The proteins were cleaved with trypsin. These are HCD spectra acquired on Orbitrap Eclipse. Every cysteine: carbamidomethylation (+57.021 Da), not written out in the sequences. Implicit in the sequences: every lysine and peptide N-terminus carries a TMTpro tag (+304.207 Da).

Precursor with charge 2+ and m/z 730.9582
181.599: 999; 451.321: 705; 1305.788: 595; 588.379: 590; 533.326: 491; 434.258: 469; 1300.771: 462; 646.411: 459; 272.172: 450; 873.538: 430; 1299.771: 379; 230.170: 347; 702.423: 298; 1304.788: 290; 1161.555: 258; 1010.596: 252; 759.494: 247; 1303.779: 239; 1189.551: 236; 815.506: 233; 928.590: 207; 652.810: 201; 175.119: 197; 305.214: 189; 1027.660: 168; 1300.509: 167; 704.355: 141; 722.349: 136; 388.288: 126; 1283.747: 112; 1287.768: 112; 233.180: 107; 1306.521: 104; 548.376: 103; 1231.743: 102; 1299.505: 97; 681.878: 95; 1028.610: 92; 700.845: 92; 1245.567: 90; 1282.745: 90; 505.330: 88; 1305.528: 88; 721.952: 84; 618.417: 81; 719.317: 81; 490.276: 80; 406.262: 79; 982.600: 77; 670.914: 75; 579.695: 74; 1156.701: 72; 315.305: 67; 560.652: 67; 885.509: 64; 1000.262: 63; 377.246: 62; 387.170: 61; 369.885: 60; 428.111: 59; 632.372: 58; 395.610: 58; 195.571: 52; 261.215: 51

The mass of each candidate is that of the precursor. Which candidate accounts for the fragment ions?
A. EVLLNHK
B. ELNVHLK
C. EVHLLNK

EVLLNHK, option A. Series b and y, matched ions: 12 for A, 4 for B and 6 for C.

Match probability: 99%
Ion assignments: 305.214 [whole tag], 406.262 [a1], 434.258 [b1], 451.321 [y1], 505.330 [a2], 533.326 [b2], 588.379 [y2], 618.417 [a3], 646.411 [b3], 702.423 [y3], 721.952 [prec-H2O^2+], 759.494 [b4], 815.506 [y4], 873.538 [b5], 928.590 [y5], 982.600 [a6], 1010.596 [b6], 1027.660 [y6]